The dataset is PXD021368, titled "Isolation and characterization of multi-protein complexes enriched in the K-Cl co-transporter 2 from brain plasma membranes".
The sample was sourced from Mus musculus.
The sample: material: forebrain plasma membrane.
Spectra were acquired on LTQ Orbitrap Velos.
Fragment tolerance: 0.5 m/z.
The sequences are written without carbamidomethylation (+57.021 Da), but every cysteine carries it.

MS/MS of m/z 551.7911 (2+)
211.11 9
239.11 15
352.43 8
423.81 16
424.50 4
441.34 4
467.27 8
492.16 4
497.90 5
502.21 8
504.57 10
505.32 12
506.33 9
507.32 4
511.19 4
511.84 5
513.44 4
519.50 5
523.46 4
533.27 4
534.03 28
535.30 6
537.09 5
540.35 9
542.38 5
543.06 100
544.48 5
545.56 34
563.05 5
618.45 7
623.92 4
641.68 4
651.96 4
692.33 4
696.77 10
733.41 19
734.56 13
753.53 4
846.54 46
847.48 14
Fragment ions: 352.43 -> b(3)-18, 423.81 -> y(6)^2, 513.44 -> y(3)-18, 543.06 -> p-18^2, 544.48 -> a(5), 618.45 -> y(4), 733.41 -> y(5), 846.54 -> y(6), 847.48 -> y(6) M+1
Top hit: KKIDSY(ph)LR, 55%